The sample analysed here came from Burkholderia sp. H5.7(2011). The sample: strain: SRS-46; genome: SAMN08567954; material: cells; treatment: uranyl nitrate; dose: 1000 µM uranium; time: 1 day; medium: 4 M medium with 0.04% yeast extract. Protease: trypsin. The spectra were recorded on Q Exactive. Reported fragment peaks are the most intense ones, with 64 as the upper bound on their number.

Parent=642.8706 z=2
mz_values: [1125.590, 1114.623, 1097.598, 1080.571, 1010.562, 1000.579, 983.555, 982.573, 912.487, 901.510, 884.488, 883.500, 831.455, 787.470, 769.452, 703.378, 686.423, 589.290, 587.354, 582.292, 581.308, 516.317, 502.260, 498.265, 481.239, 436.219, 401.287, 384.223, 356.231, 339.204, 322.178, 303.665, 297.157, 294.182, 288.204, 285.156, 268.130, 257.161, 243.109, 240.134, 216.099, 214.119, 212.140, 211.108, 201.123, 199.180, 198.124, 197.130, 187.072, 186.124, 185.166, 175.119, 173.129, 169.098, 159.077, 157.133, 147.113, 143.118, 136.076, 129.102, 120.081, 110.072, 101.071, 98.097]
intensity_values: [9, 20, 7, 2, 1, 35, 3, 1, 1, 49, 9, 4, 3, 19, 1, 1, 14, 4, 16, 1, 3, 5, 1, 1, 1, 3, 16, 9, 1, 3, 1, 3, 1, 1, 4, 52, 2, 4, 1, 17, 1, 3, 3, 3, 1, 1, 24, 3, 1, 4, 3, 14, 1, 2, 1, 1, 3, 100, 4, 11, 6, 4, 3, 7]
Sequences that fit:
#1 (cam)-LNVNTVADLLR - 60%
Measured neutral mass: 1283.727 Da
What each peak is: {"a1": 143.118, "int(AD-28)": 159.077, "int(TV-28)": 173.129, "y1": 175.119, "int(NV-28)": 186.124, "int(AD)": 187.072, "int(TV)": 201.123, "int(NV)": 214.119, "int(NT)": 216.099, "a2": 257.161, "b2-17": 268.130, "b2": 285.156, "y2": 288.204, "y5^2": 294.182, "a3": 356.231, "b3": 384.223, "y3": 401.287, "b4-17": 481.239, "b4": 498.265, "y4": 516.317, "b5-18": 581.308, "b5-17": 582.292, "y5": 587.354, "y6": 686.423, "y7-18": 769.452, "y7": 787.470, "y8-18": 883.500, "y8-17": 884.488, "y8": 901.510, "y9-18": 982.573, "y9-17": 983.555, "y9": 1000.579, "y10-17": 1097.598, "y10": 1114.623}